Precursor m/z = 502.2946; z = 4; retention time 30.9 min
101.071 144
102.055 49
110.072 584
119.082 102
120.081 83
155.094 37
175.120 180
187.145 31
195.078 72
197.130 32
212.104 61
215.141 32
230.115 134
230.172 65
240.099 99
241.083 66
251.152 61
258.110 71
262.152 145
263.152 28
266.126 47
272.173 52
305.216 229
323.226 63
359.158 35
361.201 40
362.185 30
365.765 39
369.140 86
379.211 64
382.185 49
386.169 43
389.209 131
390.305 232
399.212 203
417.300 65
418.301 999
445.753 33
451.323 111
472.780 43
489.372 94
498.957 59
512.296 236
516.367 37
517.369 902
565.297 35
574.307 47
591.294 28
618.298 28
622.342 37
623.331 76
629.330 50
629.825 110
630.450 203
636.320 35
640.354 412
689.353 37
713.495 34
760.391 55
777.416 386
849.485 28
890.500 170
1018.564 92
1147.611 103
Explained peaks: 175.120 -> y1, 262.152 -> y2, 399.212 -> y3, 512.296 -> y4, 640.354 -> y5, 777.416 -> y6, 389.209 -> y6++, 890.500 -> y7, 445.753 -> y7++, 1018.564 -> y8, 1147.611 -> y9, 574.307 -> y9++, 418.301 -> b1, 517.369 -> b2, 630.450 -> b3, 382.185 -> y3-NH3, 622.342 -> y5-H2O, 623.331 -> y5-NH3, 760.391 -> y6-NH3, 565.297 -> y9-H2O++, 629.330 -> y10-H2O++, 629.825 -> y10-NH3++, 713.495 -> b4-H2O, 390.305 -> a1, 489.372 -> a2, 187.145 -> internal LT-CO, 197.130 -> internal LT-H2O, 212.104 -> internal TQ-H2O, 215.141 -> internal LT, 230.115 -> internal TQ, 240.099 -> internal QE-H2O, 251.152 -> internal LH, 258.110 -> internal QE, 266.126 -> internal HQ, 359.158 -> internal TQE, 379.211 -> internal QLH, 386.169 -> internal QEQ, 101.071 -> imm Q, 102.055 -> imm E, 110.072 -> imm H, 305.216 -> tag ion
Peptide: [TMTpro]-LVLTQEQLHQLHSR (near certain)
Calculated mass: 2005.1393 Da
Bonds covered: 12 of 13
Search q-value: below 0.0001
Protein match: Dynactin subunit 1 (Dctn1, O08788)
Location: 1265-1278

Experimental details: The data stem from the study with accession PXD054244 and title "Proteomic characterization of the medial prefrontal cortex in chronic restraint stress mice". The specimen is from Mus musculus. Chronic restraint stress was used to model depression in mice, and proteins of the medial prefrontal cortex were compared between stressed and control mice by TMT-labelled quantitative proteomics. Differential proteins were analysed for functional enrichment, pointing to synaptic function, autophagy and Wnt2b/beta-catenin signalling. The digestion used trypsin. The spectra were recorded on Orbitrap Fusion Lumos.